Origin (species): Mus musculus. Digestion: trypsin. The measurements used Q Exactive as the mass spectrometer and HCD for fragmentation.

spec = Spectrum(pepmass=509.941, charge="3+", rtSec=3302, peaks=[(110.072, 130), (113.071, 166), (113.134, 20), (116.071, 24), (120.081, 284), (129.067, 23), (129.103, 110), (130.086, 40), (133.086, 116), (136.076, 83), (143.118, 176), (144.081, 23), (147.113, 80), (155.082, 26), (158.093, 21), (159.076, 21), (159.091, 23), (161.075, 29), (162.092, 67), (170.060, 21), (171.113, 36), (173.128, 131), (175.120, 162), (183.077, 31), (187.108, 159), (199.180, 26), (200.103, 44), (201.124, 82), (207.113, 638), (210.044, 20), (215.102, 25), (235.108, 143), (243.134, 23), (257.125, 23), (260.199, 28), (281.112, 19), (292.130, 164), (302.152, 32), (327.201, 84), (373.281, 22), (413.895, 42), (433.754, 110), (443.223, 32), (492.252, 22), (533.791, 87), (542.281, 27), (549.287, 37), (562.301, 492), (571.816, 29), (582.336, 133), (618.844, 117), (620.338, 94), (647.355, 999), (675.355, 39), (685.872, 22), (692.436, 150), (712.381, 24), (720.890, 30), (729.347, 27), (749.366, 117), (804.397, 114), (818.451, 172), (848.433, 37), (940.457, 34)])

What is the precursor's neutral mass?
The value is 1526.801 Da, the product of (m/z − 1.00728) and 3.

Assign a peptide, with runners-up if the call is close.
SFGLGAEQRPPAAAR
Assignment confidence: high

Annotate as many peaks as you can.
imm(F): 120.081
internal GA: 129.067
internal GL-CO: 143.118
y(1)-NH3: 158.093
internal GL: 171.113
y(1): 175.120
a(2): 207.113
b(2): 235.108
b(3): 292.130
y(8)^2+: 433.754
y(10)^2+: 533.791
y(11)^2+: 562.301
y(6): 582.336
y(12)^2+: 618.844
y(13)^2+: 647.355
y(14)-NH3^2+: 712.381
y(14)^2+: 720.890

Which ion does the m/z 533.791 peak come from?
The identity of the m/z 533.791 peak is y(10)^2+: the last 10 residues (AEQRPPAAAR), charge 2+.

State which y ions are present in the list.
y1, y6, y8, y10, y11, y12, y13 and y14.

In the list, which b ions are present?
b2 and b3.